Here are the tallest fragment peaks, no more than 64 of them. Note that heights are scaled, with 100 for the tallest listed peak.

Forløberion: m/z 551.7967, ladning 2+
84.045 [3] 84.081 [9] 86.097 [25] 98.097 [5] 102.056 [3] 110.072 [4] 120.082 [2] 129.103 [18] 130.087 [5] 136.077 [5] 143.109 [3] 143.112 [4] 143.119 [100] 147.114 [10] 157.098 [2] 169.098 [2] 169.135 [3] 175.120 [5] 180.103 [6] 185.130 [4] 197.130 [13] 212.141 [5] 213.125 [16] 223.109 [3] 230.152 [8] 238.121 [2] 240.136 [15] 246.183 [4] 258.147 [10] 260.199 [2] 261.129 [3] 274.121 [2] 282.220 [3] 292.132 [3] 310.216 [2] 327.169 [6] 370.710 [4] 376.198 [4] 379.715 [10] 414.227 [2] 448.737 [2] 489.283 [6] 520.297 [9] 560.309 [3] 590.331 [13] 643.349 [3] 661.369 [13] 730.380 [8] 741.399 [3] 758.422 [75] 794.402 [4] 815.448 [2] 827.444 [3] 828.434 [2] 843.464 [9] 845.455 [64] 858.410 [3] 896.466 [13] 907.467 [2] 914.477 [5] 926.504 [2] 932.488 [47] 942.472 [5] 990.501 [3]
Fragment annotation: none made
Potential peptides: no reliable match
Precursor neutral mass: 1101.579 Da

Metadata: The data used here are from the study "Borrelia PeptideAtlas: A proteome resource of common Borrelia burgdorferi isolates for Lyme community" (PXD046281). Sampled organism(s): Borreliella burgdorferi. Cultured spirochetes; membrane proteins enriched by surface biotinylation, total proteome fractionated by high pH reversed-phase chromatography; tryptic digests analysed by LC-MS/MS (Q Exactive and other instruments). Conditions of this sample: run type: fraction series; strain: B31-5A4; extract: total proteome, high pH reversed-phase fractionation; fraction: fraction 1.